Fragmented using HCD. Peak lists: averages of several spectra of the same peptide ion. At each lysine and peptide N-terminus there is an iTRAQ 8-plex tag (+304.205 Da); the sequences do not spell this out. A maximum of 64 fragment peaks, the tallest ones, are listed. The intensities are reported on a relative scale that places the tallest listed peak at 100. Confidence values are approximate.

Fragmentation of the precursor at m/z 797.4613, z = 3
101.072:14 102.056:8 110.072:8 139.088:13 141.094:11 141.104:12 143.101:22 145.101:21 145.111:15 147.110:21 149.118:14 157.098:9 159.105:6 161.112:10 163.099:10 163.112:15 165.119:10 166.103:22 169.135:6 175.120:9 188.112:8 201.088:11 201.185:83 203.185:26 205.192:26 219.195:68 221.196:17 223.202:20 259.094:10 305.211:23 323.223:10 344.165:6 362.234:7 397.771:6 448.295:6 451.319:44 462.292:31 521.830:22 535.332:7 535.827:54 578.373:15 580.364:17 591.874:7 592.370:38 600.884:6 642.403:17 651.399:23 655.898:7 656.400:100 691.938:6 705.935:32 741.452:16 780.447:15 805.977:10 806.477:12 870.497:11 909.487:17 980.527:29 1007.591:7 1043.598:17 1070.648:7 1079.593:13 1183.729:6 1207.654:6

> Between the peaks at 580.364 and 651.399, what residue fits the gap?
Observed difference: 71.035. Matching residue: alanine (A). Residue mass: 71.037.

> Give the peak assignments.
451.319 y1, 580.364 y2, 651.399 y3, 780.447 y4, 909.487 y5, 980.527 y6, 1079.593 y7, 1207.654 y8, 362.234 b1, 397.771 b2++, 462.292 b3++, 1070.648 b4, 535.827 b4++, 1183.729 b5, 592.370 b5++, 656.400 b6++, 705.935 b7++, 741.452 b8++, 805.977 b9++, 870.497 b10++, 201.088 internal-AE, 259.094 internal-EE, 101.072 immonium Q, 102.056 immonium E, 305.211 tag ion, 806.477 b9++ M+1

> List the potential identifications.
GKEFIQVAEEAEK, 99%

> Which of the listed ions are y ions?
y1, y2, y3, y4, y5, y6, y7 and y8.

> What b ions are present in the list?
b1, b2, b3, b4, b5, b6, b7, b8, b9 and b10.

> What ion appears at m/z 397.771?
m/z: 397.771 | Ion: b2++ | Description: the first 2 residues (GK), charge 2+